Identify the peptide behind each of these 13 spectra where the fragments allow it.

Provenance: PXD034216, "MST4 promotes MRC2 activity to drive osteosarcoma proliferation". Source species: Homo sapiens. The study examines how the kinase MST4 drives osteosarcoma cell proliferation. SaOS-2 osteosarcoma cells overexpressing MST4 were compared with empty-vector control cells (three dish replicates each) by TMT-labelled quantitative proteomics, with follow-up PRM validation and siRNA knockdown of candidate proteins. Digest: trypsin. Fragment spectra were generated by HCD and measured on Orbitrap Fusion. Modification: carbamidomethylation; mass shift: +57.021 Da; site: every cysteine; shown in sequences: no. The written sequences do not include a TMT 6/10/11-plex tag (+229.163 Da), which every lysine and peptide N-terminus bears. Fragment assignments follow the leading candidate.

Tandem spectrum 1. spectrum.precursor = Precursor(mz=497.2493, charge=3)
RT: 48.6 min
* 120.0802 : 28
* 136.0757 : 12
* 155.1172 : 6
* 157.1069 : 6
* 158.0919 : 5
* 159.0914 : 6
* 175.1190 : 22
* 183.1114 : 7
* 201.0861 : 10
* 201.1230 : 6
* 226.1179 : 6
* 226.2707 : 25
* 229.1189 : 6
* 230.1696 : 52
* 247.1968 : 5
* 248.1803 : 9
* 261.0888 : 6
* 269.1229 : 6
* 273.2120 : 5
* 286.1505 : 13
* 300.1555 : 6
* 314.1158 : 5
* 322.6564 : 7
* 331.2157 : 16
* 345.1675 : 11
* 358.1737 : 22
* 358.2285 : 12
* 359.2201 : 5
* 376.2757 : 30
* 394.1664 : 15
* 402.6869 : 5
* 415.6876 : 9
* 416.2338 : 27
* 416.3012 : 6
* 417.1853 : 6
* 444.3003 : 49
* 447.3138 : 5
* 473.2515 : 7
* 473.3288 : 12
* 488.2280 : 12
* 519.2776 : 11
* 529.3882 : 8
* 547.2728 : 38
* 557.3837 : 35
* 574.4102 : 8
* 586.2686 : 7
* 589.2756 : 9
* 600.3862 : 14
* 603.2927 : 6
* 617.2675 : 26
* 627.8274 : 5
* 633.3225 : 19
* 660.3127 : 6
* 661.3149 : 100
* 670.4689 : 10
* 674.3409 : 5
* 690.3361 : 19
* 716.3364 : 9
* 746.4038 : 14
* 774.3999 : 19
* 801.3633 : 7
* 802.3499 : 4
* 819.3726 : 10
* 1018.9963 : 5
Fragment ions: y1-H2O 157.1069 | y1-NH3 158.0919 | y1 175.1190 | cleaved tag 230.1696 | y2-NH3 269.1229 | y2 286.1505 | internal VEA 300.1555 | internal AME[Dehydrated] 314.1158 | a1 331.2157 | b2 416.2338 | y3 417.1853 | y4 488.2280 | a3 519.2776 | b3 547.2728 | y5 617.2675 | a4 633.3225 | b4 661.3149 | y6 716.3364 | a5 746.4038 | b5 774.3999
Candidates: {"EGMNIVEAME[Dehydrated]R": "90%"}
Share of listed intensity explained: 46%
Bonds covered: 9 of 10
Observed mass: 1488.726 Da

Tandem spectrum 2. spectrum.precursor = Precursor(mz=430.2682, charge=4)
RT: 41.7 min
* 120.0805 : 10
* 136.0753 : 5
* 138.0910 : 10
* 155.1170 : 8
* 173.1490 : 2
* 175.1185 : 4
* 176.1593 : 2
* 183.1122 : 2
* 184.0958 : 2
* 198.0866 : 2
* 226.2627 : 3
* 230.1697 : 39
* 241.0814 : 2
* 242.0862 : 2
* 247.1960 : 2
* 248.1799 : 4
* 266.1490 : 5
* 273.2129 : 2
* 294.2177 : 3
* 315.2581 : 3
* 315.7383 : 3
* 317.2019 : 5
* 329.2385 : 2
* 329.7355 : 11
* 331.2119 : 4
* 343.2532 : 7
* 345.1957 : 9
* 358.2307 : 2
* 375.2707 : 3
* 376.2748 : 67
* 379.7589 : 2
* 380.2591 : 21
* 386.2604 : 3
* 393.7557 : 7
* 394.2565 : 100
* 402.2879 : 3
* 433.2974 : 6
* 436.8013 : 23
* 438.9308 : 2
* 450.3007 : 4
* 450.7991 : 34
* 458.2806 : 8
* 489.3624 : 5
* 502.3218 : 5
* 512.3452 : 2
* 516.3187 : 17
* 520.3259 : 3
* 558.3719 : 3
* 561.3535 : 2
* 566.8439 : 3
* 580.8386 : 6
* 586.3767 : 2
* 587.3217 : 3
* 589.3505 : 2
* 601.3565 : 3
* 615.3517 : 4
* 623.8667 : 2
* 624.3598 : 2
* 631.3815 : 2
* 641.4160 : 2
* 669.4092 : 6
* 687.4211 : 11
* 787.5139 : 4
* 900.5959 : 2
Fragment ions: internal S[Dehydrated]I-CO 155.1170 | internal S[Dehydrated]I 183.1122 | cleaved tag 230.1697 | b1++ 294.2177 | b2++ 329.7355 | y1 376.2748 | b3++ 394.2565 | b4++ 450.7991 | y2 489.3624 | b5++ 516.3187 | b6++ 580.8386 | b7++ 615.3517 | y4-H2O 669.4092 | y4 687.4211 | b3 787.5139 | b4 900.5959
Candidates: {"KAEIMES[Dehydrated]IK": "90%"}
Share of listed intensity explained: 60%
Bonds covered: 8 of 8
Observed mass: 1717.044 Da

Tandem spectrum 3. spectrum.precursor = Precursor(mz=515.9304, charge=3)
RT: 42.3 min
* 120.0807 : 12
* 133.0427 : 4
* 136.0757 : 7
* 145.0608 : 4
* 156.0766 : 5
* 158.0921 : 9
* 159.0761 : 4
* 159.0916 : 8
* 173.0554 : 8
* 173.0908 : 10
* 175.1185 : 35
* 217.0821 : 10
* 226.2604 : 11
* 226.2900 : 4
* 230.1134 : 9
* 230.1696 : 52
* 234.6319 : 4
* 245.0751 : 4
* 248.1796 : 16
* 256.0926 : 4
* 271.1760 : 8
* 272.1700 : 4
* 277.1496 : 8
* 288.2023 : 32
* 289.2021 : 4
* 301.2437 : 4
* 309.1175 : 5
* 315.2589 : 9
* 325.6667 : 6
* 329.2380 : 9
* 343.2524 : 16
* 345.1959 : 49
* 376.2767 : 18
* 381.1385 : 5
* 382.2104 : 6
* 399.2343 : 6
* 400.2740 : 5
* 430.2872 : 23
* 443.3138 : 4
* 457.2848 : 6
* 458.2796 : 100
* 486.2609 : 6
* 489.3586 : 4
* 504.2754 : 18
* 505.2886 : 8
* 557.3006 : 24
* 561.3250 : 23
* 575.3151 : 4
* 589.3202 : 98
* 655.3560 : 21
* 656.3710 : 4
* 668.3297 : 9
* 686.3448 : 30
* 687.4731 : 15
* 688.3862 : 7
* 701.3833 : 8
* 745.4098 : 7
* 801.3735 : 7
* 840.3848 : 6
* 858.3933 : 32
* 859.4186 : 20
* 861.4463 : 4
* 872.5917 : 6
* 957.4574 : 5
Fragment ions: -
Candidates: unknown
Observed mass: 1544.769 Da

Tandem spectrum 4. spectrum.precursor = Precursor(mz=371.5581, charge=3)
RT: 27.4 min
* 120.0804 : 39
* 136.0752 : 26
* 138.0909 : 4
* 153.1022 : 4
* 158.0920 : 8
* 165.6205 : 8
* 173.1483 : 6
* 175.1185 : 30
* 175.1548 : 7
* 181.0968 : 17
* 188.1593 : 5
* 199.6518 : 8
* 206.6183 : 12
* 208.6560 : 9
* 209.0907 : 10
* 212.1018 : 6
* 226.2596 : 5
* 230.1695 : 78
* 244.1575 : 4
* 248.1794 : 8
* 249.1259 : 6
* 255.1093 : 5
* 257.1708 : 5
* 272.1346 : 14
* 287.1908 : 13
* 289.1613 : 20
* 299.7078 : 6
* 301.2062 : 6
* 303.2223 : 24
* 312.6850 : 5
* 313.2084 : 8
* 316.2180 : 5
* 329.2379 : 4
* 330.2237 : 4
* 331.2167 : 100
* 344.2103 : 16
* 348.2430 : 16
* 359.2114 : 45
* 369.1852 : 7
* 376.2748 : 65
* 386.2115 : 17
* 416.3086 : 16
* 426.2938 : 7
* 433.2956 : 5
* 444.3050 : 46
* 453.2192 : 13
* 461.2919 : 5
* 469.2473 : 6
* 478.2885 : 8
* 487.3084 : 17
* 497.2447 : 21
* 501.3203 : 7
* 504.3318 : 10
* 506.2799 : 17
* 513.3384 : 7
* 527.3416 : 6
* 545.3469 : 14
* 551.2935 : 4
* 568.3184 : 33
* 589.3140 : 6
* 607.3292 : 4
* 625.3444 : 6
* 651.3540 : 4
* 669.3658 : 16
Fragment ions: y1-NH3 158.0920 | y1 175.1185 | cleaved tag 230.1695 | y2-NH3 272.1346 | y2 289.1613 | a1 303.2223 | b1 331.2167 | y3-NH3 369.1852 | y3 386.2115 | a2 416.3086 | b2-H2O 426.2938 | b2 444.3050 | y4 469.2473 | b3-H2O 527.3416 | b3 545.3469 | y5-NH3 551.2935 | y5 568.3184 | y6-H2O 651.3540 | y6 669.3658
Candidates: {"TITVT[Dehydrated]PNR": "90%"}
Share of listed intensity explained: 47%
Bonds covered: 7 of 7
Observed mass: 1111.652 Da

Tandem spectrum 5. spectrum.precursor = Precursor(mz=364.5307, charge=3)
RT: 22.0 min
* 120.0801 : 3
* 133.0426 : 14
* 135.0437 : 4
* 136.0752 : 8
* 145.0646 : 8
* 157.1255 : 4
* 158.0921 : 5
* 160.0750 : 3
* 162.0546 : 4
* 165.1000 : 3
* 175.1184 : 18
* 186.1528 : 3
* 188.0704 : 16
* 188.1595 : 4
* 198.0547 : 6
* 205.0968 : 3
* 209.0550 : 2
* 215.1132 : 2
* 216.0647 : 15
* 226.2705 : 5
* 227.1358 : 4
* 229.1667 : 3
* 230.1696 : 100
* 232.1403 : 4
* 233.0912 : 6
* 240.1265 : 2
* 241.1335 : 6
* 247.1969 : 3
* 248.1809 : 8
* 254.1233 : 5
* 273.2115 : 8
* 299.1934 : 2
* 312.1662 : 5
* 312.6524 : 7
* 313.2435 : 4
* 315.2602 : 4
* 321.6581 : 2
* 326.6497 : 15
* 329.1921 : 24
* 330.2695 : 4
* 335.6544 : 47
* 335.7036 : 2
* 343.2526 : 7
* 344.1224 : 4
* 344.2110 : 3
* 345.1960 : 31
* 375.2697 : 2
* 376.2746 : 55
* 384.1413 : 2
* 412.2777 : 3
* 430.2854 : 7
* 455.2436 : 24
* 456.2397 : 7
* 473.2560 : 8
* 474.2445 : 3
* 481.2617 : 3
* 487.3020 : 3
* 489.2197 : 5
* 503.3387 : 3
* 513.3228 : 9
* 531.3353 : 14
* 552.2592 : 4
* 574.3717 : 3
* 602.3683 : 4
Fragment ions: imm C(cam) 133.0426 | y1-NH3 158.0921 | y3++ 165.1000 | y1 175.1184 | y2-NH3 215.1132 | cleaved tag 230.1696 | y2 232.1403 | y3-NH3 312.1662 | a1 315.2602 | y3 329.1921 | b1 343.2526 | b2-H2O 412.2777 | b2 430.2854 | y4 489.2197 | a3 503.3387 | b3-H2O 513.3228 | b3 531.3353 | a4 574.3717 | b4 602.3683
Candidates: {"LSTACPGR selected as M+1": "90%"}
Share of listed intensity explained: 39%
Bonds covered: 7 of 7
Observed mass: 1090.570 Da (M+1 peak)

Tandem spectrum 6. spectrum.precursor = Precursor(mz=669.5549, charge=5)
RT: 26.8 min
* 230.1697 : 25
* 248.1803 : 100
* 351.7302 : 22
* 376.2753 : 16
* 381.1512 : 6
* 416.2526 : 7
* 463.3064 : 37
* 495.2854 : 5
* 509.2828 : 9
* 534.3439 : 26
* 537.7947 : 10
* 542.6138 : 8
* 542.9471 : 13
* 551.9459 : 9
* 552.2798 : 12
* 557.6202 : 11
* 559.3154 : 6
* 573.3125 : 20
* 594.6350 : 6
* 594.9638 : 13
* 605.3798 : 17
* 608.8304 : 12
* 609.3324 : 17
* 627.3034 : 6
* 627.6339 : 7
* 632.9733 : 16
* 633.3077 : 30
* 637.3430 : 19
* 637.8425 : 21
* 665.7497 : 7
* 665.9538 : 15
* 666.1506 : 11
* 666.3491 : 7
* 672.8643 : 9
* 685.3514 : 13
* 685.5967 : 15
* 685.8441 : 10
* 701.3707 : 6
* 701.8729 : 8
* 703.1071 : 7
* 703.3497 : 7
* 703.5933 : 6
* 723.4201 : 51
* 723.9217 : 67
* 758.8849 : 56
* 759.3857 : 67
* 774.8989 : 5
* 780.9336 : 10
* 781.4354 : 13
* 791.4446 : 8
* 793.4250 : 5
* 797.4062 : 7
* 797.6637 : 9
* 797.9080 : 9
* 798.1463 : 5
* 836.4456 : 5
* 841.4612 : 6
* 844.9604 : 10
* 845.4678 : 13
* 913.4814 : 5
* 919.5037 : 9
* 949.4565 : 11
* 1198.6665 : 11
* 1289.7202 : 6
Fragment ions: cleaved tag 230.1697 | b2++ 351.7302 | y1 376.2753 | internal AGDH 381.1512 | b3++ 416.2526 | y2 463.3064 | b5++ 509.2828 | y3 534.3439 | b6++ 537.7947 | b13+++ 551.9459 | b13+++ isotope 552.2798 | b7++ 573.3125 | y4 605.3798 | b8++ 608.8304 | b8++ isotope 609.3324 | b9++ 637.3430 | b9++ isotope 637.8425 | prec-NH3^5 665.7497 | prec-NH3^5 isotope 665.9538 | prec-NH3^5 2nd isotope 666.1506 | y12++ 666.3491 | b10++ 672.8643 | b11++ 701.3707 | b11++ isotope 701.8729 | b12++ 758.8849 | b12++ isotope 759.3857 | y6 791.4446 | y8 919.5037
Candidates: {"KDEGEGAAGAGDHKDPSLGAGEAASK selected as M+2": "90%"}
Share of listed intensity explained: 48%
Bonds covered: 18 of 25
Observed mass: 3342.738 Da (M+2 peak)

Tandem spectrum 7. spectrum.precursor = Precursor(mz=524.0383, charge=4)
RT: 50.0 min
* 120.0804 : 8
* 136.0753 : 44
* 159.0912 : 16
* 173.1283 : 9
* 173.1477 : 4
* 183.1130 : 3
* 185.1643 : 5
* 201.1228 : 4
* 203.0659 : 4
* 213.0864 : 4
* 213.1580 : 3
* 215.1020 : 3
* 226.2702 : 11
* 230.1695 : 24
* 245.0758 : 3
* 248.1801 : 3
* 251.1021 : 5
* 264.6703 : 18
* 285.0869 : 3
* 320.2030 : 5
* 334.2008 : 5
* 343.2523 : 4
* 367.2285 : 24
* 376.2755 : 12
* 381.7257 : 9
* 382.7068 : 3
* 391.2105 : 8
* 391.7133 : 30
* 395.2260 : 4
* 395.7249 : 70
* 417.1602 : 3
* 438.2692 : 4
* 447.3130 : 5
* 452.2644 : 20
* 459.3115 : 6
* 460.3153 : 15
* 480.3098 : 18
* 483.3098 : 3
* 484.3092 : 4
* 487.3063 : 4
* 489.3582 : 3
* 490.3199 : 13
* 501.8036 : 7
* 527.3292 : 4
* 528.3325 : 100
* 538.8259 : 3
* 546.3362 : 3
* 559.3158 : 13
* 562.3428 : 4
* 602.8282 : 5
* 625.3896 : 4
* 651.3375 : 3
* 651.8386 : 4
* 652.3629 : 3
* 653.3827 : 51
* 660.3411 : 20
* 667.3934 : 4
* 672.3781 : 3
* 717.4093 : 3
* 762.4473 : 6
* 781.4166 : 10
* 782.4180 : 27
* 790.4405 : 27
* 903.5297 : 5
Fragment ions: imm F 120.0804 | imm Y 136.0753 | internal IV-CO 185.1643 | internal DS 203.0659 | internal IV 213.1580 | internal VD 215.1020 | cleaved tag 230.1695 | internal DE 245.0758 | y3-H2O++ 264.6703 | b1 343.2523 | y1 376.2755 | b4++ 395.7249 | internal VDSD 417.1602 | b5++ 452.2644 | y2 459.3115 | b2 490.3199 | b6++ 501.8036 | y3-H2O 528.3325 | y3 546.3362 | b7++ 559.3158 | b8++ 602.8282 | a3 625.3896 | b9-H2O++ 651.3375 | b9-H2O++ isotope 651.8386 | b3 653.3827 | b9++ 660.3411 | a4 762.4473 | b4 790.4405 | b5 903.5297
Candidates: {"LFYHIVDSDEVST[Dehydrated]K": "80%", "LFYHIVDSDEVS[Dehydrated]TK": "5%"}
Positional isomers that this scan does not fully resolve.
Observed mass: 2092.124 Da

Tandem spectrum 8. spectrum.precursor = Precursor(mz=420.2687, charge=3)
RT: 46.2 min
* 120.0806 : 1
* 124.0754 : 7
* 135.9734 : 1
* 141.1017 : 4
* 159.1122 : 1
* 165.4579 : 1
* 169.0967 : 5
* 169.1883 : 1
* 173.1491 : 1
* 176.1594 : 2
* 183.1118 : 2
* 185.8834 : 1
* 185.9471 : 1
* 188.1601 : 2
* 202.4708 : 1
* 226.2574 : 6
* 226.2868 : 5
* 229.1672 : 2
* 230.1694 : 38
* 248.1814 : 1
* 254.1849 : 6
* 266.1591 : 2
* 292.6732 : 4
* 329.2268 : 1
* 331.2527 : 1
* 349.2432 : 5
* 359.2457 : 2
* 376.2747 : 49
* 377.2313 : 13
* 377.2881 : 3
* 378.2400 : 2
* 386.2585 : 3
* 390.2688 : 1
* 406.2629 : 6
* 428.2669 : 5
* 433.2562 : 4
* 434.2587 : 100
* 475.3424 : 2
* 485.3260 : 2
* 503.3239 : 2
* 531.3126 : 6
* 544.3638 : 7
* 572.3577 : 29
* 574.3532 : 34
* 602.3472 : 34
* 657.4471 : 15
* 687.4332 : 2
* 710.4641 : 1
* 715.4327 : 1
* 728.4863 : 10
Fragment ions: imm F 120.0806 | internal PA-CO 141.1017 | internal PA 169.0967 | internal LS[Dehydrated] 183.1118 | cleaved tag 230.1694 | y4++ 329.2268 | a1 349.2432 | y1-NH3 359.2457 | y1 376.2747 | a2 406.2629 | b2 434.2587 | y2 475.3424 | b3 531.3126 | y3 544.3638 | a4 574.3532 | b4 602.3472 | y4 657.4471 | a5 687.4332 | b5 715.4327 | y5 728.4863
Candidates: {"FGPALS[Dehydrated]VK": "90%"}
Share of listed intensity explained: 74%
Bonds covered: 6 of 7
Observed mass: 1257.784 Da

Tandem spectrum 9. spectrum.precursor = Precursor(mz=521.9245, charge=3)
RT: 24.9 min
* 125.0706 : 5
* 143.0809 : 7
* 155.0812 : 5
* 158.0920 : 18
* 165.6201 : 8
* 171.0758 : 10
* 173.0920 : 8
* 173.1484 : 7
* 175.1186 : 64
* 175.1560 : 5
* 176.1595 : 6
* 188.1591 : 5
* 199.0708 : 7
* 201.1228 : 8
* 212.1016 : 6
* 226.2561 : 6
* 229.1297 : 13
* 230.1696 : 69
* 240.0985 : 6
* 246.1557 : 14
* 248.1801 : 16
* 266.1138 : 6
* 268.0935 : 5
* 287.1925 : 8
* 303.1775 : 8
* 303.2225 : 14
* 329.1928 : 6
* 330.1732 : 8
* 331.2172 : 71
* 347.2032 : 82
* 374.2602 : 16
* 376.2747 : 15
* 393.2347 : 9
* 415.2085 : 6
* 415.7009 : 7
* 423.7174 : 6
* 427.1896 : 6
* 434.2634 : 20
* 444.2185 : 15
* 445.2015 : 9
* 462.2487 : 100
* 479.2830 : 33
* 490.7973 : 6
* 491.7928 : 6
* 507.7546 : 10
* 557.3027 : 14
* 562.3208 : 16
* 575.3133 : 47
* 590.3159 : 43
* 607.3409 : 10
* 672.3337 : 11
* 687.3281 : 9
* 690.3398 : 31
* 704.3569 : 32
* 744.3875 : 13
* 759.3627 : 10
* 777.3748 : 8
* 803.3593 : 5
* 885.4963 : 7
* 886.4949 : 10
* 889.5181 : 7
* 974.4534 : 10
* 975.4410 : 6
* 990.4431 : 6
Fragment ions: -
Candidates: unknown
Observed mass: 1562.752 Da

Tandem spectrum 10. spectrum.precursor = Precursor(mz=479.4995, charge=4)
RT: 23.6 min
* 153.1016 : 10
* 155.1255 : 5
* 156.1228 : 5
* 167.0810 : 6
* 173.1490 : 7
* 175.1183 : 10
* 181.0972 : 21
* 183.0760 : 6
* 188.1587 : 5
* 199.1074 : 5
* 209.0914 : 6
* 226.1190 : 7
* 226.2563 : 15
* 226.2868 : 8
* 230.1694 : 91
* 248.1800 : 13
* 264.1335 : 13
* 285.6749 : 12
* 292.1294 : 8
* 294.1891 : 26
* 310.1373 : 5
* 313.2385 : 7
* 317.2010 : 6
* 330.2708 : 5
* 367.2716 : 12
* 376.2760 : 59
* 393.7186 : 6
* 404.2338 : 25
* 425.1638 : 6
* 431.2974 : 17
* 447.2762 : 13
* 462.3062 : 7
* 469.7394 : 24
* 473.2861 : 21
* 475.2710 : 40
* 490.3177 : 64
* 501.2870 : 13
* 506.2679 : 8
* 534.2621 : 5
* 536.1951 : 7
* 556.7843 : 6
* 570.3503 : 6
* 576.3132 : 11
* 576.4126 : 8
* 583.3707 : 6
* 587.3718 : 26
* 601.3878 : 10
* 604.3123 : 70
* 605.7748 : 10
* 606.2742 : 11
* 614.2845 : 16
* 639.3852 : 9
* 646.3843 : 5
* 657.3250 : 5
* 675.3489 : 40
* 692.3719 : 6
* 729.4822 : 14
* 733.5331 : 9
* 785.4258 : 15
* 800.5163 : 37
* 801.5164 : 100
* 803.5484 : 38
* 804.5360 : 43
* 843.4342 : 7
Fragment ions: cleaved tag 230.1694 | y3-NH3++ 285.6749 | y3++ 294.1891 | b1 317.2010 | y1 376.2760 | b2 404.2338 | internal PEDT[Dehydrated] 425.1638 | a3 447.2762 | y2-NH3 473.2861 | b3 475.2710 | y2 490.3177 | y7++ 506.2679 | y3 587.3718 | b4 604.3123 | b5 675.3489 | y5 785.4258
Candidates: {"SSAEAQTPEDT[Dehydrated]PNK": "35%", "SSAEAQTPED[Dehydrated]TPNK": "35%", "SSAEAQTPE[Dehydrated]DTPNK": "10%", "SSAEAQT[Dehydrated]PEDTPNK": "5%"}
Positional isomers that this scan does not fully resolve.
Observed mass: 1913.969 Da

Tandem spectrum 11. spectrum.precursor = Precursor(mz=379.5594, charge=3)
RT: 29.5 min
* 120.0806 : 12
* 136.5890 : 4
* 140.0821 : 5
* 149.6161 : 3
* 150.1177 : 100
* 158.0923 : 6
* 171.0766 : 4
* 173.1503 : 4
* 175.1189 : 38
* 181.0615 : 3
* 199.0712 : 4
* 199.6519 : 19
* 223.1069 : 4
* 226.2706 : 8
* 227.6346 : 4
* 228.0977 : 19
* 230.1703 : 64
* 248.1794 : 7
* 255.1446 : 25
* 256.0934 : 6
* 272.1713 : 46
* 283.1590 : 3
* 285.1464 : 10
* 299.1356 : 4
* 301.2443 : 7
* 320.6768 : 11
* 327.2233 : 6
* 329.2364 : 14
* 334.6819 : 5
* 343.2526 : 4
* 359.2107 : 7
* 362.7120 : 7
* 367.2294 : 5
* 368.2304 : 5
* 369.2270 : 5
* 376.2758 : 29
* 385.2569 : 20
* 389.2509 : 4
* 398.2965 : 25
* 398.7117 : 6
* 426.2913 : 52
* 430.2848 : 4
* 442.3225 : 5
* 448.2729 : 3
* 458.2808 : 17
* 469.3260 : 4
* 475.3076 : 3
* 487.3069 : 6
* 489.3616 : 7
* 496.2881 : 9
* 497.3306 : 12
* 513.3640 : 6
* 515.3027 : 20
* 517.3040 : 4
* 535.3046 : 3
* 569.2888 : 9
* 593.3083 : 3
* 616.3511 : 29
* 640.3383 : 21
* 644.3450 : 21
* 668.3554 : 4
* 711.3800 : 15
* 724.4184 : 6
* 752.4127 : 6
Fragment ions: y2++ 136.5890 | y1-NH3 158.0923 | y1 175.1189 | cleaved tag 230.1703 | y2-NH3 255.1446 | internal GS[Dehydrated]E 256.0934 | y2 272.1713 | y5-H2O++ 283.1590 | y6++ 320.6768 | b1 327.2233 | y3-NH3 368.2304 | y3 385.2569 | a2 398.2965 | b2 426.2913 | a3 469.3260 | y4-H2O 496.2881 | b3 497.3306 | y6 640.3383 | y7 711.3800 | a6 724.4184 | b6 752.4127
Candidates: {"PVAGS[Dehydrated]ELPR": "50%", "PVAGSE[Dehydrated]LPR": "35%"}
Positional isomers that this scan does not fully resolve.
Observed mass: 1135.656 Da

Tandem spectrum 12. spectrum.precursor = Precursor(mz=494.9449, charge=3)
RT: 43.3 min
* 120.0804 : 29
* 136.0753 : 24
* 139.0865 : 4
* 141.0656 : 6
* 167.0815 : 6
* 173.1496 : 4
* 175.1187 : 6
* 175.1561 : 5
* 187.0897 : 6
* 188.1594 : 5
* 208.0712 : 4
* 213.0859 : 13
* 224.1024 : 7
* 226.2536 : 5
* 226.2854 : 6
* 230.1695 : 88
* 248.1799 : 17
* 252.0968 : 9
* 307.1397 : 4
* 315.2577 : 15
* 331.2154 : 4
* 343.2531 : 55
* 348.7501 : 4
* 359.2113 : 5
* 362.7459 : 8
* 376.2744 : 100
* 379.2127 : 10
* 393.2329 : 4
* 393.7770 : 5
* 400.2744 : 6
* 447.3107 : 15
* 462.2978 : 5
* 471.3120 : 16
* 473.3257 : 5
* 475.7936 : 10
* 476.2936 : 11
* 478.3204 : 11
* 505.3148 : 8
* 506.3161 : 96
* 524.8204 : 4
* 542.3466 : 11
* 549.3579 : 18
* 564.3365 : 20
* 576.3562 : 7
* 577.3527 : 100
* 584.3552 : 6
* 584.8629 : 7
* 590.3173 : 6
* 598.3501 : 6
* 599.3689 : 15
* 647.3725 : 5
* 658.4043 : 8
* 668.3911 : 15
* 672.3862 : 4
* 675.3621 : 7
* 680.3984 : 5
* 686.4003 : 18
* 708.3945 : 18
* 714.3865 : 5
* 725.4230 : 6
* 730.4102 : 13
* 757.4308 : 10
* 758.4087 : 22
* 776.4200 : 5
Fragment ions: imm Y 136.0753 | internal T[Dehydrated]G 141.0656 | cleaved tag 230.1695 | a1 315.2577 | b1 343.2531 | y1 376.2744 | y5-H2O++ 379.2127 | a2 478.3204 | b2 506.3161 | a3 549.3579 | y3 564.3365 | b3 577.3527 | y4 647.3725 | a4 680.3984 | b4 708.3945 | y5-NH3 758.4087
Candidates: {"LYAMQT[Dehydrated]GMK": "90%"}
Share of listed intensity explained: 60%
Bonds covered: 7 of 8
Observed mass: 1481.813 Da

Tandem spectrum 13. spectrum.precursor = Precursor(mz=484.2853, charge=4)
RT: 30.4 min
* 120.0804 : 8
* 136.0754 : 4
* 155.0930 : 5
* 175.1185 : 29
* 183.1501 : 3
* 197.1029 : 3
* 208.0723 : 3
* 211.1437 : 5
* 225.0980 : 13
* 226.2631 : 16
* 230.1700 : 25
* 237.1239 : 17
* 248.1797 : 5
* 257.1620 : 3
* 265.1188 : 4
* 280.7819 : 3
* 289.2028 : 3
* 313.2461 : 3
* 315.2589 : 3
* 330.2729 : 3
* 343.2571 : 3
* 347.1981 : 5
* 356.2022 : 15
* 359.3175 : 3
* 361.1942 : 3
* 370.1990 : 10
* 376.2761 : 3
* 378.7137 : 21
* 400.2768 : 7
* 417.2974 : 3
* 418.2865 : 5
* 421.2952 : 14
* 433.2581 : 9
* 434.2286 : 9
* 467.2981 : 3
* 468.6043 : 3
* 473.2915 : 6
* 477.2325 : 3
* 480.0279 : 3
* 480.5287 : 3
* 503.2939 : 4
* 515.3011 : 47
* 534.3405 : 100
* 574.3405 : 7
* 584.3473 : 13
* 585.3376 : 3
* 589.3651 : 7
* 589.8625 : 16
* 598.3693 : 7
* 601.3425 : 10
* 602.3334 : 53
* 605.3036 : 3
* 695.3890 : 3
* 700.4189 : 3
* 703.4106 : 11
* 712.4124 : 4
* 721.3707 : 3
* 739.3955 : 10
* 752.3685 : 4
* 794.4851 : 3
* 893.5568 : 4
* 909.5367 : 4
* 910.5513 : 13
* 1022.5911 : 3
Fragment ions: y1 175.1185 | internal PL-CO 183.1501 | internal SH-CO 197.1029 | internal PL 211.1437 | internal SH 225.0980 | cleaved tag 230.1700 | y2-NH3 257.1620 | a1 315.2589 | b1 343.2571 | b5-H2O++ 361.1942 | b5++ 370.1990 | b2 400.2768 | y5++ 421.2952 | b6++ 434.2286 | y4-NH3 467.2981 | prec-NH3++++ 480.0279 | b3 515.3011 | y7++ 534.3405 | a4 574.3405 | y8-H2O++ 589.3651 | y8-NH3++ 589.8625 | y8++ 598.3693 | b4 602.3334 | internal QPEK 712.4124 | b5 739.3955
Candidates: {"LGN[Deamidated]SHQPEKPLVR": "99%"}
Share of listed intensity explained: 62%
Bonds covered: 8 of 12
Observed mass: 1933.112 Da